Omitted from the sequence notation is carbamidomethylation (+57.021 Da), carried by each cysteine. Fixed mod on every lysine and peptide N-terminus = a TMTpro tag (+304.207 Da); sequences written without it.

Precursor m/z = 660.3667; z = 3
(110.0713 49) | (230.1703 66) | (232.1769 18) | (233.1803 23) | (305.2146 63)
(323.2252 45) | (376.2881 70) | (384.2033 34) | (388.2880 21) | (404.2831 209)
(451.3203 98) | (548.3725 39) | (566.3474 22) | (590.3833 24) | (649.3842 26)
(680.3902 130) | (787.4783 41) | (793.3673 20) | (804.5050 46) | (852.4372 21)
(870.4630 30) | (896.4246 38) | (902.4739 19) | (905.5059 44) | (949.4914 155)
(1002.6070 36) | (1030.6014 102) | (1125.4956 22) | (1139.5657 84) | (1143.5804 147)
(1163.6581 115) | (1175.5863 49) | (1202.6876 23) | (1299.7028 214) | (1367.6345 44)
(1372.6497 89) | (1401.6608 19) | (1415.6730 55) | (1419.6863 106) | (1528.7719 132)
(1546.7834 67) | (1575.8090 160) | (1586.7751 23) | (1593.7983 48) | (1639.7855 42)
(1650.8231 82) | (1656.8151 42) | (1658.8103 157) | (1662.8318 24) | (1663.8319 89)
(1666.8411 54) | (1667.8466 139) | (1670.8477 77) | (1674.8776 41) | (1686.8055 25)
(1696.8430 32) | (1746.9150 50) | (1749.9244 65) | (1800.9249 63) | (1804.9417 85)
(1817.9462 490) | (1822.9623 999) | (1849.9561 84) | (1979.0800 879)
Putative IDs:
* VPFRPEPGDGGDK, probability 99%
Molecular formula: C76[13C]14H141N19[15N]4O26; Theoretical neutral mass: 1978.0769 Da; Precursor error: +0.7 ppm; Cleavages seen: 7 of 12; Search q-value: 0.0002; From protein: YLP motif-containing protein 1 (Ylpm1, A0A0G2JYQ3); Organism: Rattus norvegicus; Stretches of unproven order: P2-R4, P5-E6, G8-D9
Peak labels: 305.21 whole tag, 376.29 a1, 404.28 b1, 451.32 y1, 566.35 y2, 680.39 y4, 787.48 b4-NH3, 804.51 b4, 852.44 y6, 949.49 y7, 1002.61 a6, 1030.60 b6, 1175.59 y9, 1299.70 b9, 1528.77 b12, 1575.81 y12, 1979.08 parent

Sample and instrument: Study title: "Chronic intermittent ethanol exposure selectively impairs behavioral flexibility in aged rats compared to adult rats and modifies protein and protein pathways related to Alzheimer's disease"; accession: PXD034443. The biological material was derived from Rattus norvegicus. The sample: material: hippocampus; time: young adult (8 weeks old at start); tmt mix: ethanol gavage and water gavage rats; fraction: 3. The sample was digested using trypsin. Source instrument: Q Exactive HF.